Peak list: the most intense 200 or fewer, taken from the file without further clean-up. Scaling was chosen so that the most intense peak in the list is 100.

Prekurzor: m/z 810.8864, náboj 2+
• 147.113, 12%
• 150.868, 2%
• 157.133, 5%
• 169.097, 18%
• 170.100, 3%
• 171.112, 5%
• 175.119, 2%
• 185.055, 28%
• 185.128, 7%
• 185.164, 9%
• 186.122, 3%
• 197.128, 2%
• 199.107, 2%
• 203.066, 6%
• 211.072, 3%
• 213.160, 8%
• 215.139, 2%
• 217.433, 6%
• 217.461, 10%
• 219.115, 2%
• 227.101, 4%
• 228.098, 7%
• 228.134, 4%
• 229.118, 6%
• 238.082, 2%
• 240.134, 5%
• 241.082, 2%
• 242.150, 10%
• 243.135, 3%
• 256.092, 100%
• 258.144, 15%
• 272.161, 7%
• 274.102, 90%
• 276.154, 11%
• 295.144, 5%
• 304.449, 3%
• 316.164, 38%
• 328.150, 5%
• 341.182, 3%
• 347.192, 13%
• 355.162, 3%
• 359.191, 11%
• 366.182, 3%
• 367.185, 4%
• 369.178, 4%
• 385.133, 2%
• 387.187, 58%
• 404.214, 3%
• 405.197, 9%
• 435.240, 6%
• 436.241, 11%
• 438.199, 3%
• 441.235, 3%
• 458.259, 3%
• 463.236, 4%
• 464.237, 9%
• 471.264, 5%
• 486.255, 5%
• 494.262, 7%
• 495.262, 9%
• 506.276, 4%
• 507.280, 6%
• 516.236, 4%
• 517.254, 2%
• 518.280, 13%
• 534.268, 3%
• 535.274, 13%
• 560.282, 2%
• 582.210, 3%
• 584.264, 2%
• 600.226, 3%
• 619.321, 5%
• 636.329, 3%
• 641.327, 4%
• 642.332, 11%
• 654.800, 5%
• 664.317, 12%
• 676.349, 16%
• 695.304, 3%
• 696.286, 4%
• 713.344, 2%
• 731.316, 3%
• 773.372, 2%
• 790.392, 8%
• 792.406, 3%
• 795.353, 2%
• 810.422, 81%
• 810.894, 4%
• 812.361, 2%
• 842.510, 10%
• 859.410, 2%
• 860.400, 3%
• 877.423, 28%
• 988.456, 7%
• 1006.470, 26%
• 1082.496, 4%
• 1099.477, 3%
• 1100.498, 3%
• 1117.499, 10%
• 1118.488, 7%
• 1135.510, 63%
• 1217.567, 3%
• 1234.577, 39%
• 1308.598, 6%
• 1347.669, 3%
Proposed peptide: DSALVEESNGTLEEK (99%)
Modifications: none | Molecular formula: C66H109N17O30 | Monoisotopic mass: 1619.7526 Da | Precursor error: +3.5 ppm | Explained intensity: 59% | Protein's organism: Homo sapiens | Measured neutral mass: 1619.758 Da | Stretches of unproven order: D1-S2, G10-T11
Fragment assignments:
m/z 147.113: y1+
m/z 157.133: internal AL-CO
m/z 185.055: b2-H2O+
m/z 185.128: internal AL
m/z 185.164: internal LV-CO
m/z 197.128: internal TL-H2O
m/z 203.066: b2+
m/z 213.160: internal LV
m/z 215.139: internal TL
m/z 229.118: internal VE
m/z 243.135: internal LE
m/z 256.092: b3-H2O+
m/z 258.144: y2-H2O+
m/z 272.161: internal SAL
m/z 274.102: b3+
m/z 276.154: y2+
m/z 359.191: a4+
m/z 369.178: b4-H2O+
m/z 387.187: b4+
m/z 405.197: y3+
m/z 458.259: a5+
m/z 486.255: b5+
m/z 518.280: y4+
m/z 676.349: y6+
m/z 773.372: y7-NH3+
m/z 790.392: y7+
m/z 859.410: y8-H2O+
m/z 860.400: y8-NH3+
m/z 877.423: y8+
m/z 988.456: y9-H2O+
m/z 1006.470: y9+
m/z 1117.499: y10-H2O+
m/z 1118.488: y10-NH3+
m/z 1135.510: y10+
m/z 1234.577: y11+
m/z 1347.669: y12+

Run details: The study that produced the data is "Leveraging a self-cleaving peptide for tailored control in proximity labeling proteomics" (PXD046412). Species: Homo sapiens. The sample: material: cells; extract: streptavidin pull-down of biotinylated proteins. For digestion, trypsin was used. For these measurements the instrument was Q Exactive HF. Note that fragments of known charge are reported as if singly charged.